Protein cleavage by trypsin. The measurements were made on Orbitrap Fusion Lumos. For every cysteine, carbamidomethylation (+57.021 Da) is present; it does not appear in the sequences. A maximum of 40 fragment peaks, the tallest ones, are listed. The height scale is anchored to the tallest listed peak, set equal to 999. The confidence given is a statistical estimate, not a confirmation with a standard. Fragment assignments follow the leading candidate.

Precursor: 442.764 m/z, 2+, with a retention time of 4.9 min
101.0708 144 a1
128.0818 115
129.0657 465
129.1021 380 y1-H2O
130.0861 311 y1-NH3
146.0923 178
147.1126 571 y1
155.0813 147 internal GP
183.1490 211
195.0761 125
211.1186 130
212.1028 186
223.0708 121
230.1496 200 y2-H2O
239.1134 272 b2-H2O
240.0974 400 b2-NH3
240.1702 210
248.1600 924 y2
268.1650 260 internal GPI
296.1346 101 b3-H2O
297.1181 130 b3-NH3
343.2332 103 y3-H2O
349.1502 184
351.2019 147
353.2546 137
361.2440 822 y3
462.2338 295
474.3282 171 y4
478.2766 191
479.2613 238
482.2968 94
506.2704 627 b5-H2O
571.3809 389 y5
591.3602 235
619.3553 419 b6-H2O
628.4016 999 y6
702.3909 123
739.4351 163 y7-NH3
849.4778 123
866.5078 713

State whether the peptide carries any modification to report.
The answer is no.

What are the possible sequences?
1. QQGPILTK (99%)

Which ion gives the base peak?
Peak at m/z 628.4016, assigned y6: the last 6 residues (GPILTK), charge 1+.

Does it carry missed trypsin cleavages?
None present.